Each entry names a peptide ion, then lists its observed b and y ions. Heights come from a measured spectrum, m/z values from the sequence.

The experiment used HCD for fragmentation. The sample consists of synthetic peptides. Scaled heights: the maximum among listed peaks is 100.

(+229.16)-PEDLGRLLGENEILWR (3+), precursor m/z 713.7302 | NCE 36
175.119|43 <y1>;
361.198|6 <y2>;
449.253|13 <b6^2+>;
456.266|7 <b2>;
474.282|6 <y3>;
505.795|4 <b7^2+>;
562.337|7 <b8^2+>;
571.292|63 <b3>;
587.366|17 <y4>;
590.848|2 <b9^2+>;
655.369|13 <b10^2+>;
684.377|11 <b4>;
699.896|2 <y11^2+>;
712.391|9 <b11^2+>;
716.409|7 <y5>;
728.407|4 <y12^2+>;
741.398|7 <b5>;
776.912|57 <b12^2+>;
784.949|100 <y13^2+>;
830.452|13 <y6>;
833.454|35 <b13^2+>;
842.462|15 <y14^2+>;
889.996|30 <b14^2+>;
906.984|4 <y15^2+>;
983.036|30 <b15^2+>;
1016.516|31 <y8>;
1129.600|17 <y9>;
1242.684|15 <y10>

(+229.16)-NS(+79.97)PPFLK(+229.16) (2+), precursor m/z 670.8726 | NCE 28
344.213|10 <b1>;
376.276|11 <y1>;
415.771|3 <y5^2+>;
489.360|4 <y2>;
511.211|51 <b2>;
636.428|5 <y3>;
733.481|6 <y4>;
830.534|100 <y5>;
965.469|1 <b6>

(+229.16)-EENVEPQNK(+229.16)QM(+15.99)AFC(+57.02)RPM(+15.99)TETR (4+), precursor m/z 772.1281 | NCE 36
175.119|23 <y1>;
276.167|100 <y2>;
359.213|11 <b1>;
375.676|1 <y6^2+>;
405.209|11 <y3>;
488.255|13 <b2>;
506.257|4 <y4>;
602.298|37 <b3>;
607.276|1 <y9^2+>;
642.795|4 <y10^2+>;
701.367|35 <b4>;
750.345|8 <y6>;
763.914|10 <b9^2+>;
779.389|4 <b15^3+>;
827.944|6 <b10^2+>;
830.409|67 <b5>;
866.752|1 <y19^3+>;
901.461|4 <b11^2+>;
906.446|3 <y7>;
927.462|5 <b6>;
936.980|1 <b12^2+>;
937.449|8 <b19^3+>;
958.971|4 <y13^2+>;
971.131|3 <b20^3+>;
1010.514|4 <b13^2+>;
1015.992|1 <y14^2+>;
1055.521|4 <b7>;
1080.021|3 <y15^2+>;
1128.548|4 <y16^2+>;
1169.564|3 <b8>

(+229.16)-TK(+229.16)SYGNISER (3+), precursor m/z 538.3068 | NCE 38
175.119|66 <y1>;
304.162|3 <y2>;
331.218|5 <b1>;
344.742|8 <b2^2+>;
388.258|12 <b3^2+>;
391.194|5 <y3>;
469.789|10 <b4^2+>;
498.300|13 <b5^2+>;
504.278|4 <y4>;
555.321|100 <b6^2+>;
611.863|28 <b7^2+>;
618.321|2 <y5>;
641.851|13 <y9^2+>;
655.379|27 <b8^2+>;
675.342|11 <y6>;
719.901|30 <b9^2+>;
838.405|4 <y7>;
925.437|5 <y8>;
1109.635|2 <b6>;
1282.695|1 <y9>

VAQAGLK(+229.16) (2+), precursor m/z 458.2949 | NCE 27
171.113|19 <b2>;
299.171|51 <b3>;
370.208|20 <b4>;
373.242|15 <y5^2+>;
376.276|90 <y1>;
489.360|27 <y2>;
540.314|5 <b6>;
546.381|100 <y3>;
617.418|83 <y4>;
745.477|10 <y5>

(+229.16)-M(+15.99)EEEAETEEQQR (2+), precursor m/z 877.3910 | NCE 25
175.119|51 <y1>;
303.178|9 <y2>;
377.206|47 <b1>;
431.236|100 <y3>;
506.248|57 <b2>;
560.279|92 <y4>;
635.291|39 <b3>;
689.321|12 <y5>;
764.333|60 <b4>;
790.369|87 <y6>;
835.370|17 <b5>;
919.412|19 <y7>;
964.413|83 <b6>;
990.449|75 <y8>;
1065.461|20 <b7>;
1119.491|51 <y9>;
1194.503|84 <b8>;
1248.534|53 <y10>;
1323.546|69 <b9>;
1377.576|51 <y11>;
1451.604|28 <b10>;
1579.663|37 <b11>